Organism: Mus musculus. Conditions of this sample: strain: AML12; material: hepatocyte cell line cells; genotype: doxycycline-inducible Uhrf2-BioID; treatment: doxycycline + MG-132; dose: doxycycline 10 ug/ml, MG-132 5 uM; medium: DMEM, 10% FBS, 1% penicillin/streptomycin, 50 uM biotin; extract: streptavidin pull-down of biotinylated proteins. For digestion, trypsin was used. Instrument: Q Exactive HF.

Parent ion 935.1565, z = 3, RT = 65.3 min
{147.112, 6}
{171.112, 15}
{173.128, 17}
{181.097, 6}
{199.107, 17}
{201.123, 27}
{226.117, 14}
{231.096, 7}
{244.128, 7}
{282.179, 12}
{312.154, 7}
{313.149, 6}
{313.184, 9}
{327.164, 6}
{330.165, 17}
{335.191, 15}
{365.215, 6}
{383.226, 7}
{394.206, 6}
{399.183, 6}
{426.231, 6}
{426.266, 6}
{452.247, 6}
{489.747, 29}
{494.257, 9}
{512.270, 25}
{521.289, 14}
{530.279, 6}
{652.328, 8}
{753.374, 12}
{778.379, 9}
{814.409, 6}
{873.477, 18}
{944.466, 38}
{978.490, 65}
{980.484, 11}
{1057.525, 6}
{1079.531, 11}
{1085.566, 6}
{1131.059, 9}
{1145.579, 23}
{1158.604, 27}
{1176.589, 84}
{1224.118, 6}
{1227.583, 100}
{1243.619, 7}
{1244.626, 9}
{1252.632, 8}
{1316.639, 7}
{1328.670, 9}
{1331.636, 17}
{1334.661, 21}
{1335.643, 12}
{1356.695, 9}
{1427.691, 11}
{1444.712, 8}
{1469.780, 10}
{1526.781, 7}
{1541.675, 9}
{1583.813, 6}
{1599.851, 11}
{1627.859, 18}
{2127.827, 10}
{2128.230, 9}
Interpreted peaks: 147.112 y1 +K; 335.191 y3 +ST; 521.289 y5 +SV; 652.328 y6 +M; 753.374 y7 +T; 978.490 y9 +PQ; 489.747 y9^2; 1079.531 y10 +T; 1176.589 y11 +P; 1334.661 y13 +GT; 1131.059 y22^2; 1224.118 y24^2 +SV; 1252.632 y25^2 +G; 201.123 b2 +LS; 873.477 b9; 1158.604 b12 +PST; 1356.695 b14 +PT; 1469.780 b15 +L; 1627.859 b17 +GT; 1316.639 y13-H2O; 814.409 y16-H2O^2; 1243.619 y25-H2O^2; 282.179 b3-H2O; 426.231 b5-H2O; 173.128 a2; 1599.851 a17; 171.112 int. LG; 181.097 int. TP-H2O; 199.107 int. TP; 226.117 int. PQ; 244.128 int. SVG; 327.164 int. TPQ
Call: LSVGSVSSRPSTPTLGTPTPQTMSVSTK
Assignment confidence: 99%
Lower-ranked matches: n/a
Monoisotopic mass: 2802.4433 Da
Source protein: Transcription initiation factor TFIID subunit 9 (Taf9, Q8VI33)
Location: 148-175
Organism: Mus musculus
Likely co-fragmented peptide: TVELSIPADPANLDSEAK, 2+, precursor 935.48. Ions: 330.165 b3; 530.279 b5; 944.466 y9; 1227.583 y12; 1427.691 y14